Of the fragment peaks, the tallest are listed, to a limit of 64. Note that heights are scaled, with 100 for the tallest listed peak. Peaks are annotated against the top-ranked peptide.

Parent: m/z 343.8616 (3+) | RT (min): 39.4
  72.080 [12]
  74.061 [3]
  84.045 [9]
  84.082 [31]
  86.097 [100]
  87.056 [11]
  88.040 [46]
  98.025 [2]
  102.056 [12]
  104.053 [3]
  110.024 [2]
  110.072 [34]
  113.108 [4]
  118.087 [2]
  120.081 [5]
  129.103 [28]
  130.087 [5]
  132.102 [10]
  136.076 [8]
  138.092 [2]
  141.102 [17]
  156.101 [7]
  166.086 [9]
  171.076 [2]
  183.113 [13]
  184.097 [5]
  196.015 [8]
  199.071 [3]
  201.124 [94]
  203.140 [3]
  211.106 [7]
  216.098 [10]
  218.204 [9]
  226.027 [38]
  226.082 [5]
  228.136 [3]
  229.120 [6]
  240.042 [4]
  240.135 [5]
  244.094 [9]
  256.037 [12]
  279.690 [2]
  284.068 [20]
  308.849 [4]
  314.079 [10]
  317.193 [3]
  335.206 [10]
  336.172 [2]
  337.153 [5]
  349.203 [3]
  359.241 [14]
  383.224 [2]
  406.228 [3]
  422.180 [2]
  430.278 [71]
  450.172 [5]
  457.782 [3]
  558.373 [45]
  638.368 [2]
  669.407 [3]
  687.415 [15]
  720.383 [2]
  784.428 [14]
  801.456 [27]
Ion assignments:
| m/z | ion |
|---|---|
| 132.102 | y1 |
| 203.140 | y2 |
| 359.241 | y3 |
| 430.278 | y4 |
| 558.373 | y5 |
| 279.690 | y5^2 |
| 687.415 | y6 |
| 801.456 | y7 |
| 229.120 | b2 |
| 336.172 | b6^2 |
| 669.407 | y6-H2O |
| 335.206 | y6-H2O^2 |
| 784.428 | y7-NH3 |
| 211.106 | b2-H2O |
| 88.040 | a1 |
| 201.124 | a2 |
| 216.098 | internal-NE-CO |
| 226.082 | internal-NE-H2O |
| 228.136 | internal-LN |
| 244.094 | internal-NE |
| 84.045 | immonium E-H2O |
| 84.082 | immonium K-NH3 |
| 86.097 | immonium L/I |
| 87.056 | immonium N |
| 102.056 | immonium E |
Top hit: DLNEKARAL (99%)
Monoisotopic mass: 1028.5615 Da
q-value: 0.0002
Protein: Programmed cell death protein 10 (PDCD10, Q9BUL8)

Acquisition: Sample origin: Homo sapiens. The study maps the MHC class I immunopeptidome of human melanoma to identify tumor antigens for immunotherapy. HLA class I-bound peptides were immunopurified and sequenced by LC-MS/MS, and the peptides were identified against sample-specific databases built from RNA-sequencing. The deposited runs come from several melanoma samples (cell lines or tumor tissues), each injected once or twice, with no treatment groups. Tissue or cell lysis in CHAPS buffer, MHC I immunoprecipitation with W6/32 antibody beads, acid elution, C18 stage-tip peptide isolation; nanoLC-MS/MS on Orbitrap (Q Exactive HF / HF-X), positive mode, data-dependent acquisition. The sample: extract: MHC class I immunoprecipitated peptides. These peptides were analyzed without prior protease digestion.